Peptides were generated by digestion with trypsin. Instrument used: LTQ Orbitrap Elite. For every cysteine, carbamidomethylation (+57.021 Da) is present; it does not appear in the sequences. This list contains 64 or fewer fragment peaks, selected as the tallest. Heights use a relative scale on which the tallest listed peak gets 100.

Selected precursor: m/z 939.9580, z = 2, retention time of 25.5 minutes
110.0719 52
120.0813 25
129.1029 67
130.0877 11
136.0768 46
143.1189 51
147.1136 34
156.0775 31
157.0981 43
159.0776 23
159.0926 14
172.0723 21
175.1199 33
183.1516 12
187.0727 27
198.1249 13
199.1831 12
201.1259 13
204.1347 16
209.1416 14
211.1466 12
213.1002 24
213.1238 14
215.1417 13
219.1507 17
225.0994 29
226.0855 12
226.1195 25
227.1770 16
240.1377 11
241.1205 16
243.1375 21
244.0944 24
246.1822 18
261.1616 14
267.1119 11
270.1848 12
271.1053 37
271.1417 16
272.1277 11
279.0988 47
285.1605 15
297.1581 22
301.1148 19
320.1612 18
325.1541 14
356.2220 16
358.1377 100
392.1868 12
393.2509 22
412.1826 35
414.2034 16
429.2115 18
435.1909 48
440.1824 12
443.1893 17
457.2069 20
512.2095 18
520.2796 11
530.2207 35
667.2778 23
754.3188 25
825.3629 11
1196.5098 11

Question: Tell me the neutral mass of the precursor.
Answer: Neutral mass = 2 × (m/z − 1.00728) = 1877.901 Da.

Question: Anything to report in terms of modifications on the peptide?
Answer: Modifications to report: none.

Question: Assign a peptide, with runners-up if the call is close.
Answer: DANGVLIELEASHSTEGH
Confidence in the match: secure
Lower-ranked matches: none in contention

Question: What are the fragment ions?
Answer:
156.0775: y1
213.1002: y2
443.1893: y4
530.2207: y5
667.2778: y6
754.3188: y7
825.3629: y8
1196.5098: y11
187.0727: b2
301.1148: b3
358.1377: b4
457.2069: b5
512.2095: y5-H2O
440.1824: b5-NH3
159.0776: a2
429.2115: a5
270.1848: GVL internal
271.1417: NGV internal
356.2220: LIE internal
110.0719: Imm-H

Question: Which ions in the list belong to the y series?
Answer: y1, y2, y4, y5, y6, y7, y8 and y11.

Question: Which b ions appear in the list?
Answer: b2, b3, b4 and b5.